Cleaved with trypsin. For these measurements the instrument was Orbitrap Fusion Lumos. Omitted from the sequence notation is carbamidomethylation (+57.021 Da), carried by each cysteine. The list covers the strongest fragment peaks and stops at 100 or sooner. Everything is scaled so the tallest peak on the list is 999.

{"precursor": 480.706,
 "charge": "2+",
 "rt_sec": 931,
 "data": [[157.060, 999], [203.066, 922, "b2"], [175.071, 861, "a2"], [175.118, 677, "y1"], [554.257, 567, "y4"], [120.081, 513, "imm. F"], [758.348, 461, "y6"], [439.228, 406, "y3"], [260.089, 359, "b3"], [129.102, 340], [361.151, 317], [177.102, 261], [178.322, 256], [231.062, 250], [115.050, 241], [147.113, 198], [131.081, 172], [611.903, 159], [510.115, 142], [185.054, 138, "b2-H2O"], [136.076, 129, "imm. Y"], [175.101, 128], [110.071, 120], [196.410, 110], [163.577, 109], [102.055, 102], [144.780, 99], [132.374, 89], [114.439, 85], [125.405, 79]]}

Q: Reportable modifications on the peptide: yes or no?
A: No modification to report.

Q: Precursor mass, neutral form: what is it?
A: Mass (neutral) 959.397 Da, computed as (m/z − 1.00728) × 2.

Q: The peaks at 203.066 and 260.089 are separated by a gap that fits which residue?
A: The match is glycine (G): gap 57.023, residue mass 57.021.

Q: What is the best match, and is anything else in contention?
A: SDGFDTYR (high, 95%)

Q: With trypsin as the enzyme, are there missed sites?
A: It has none.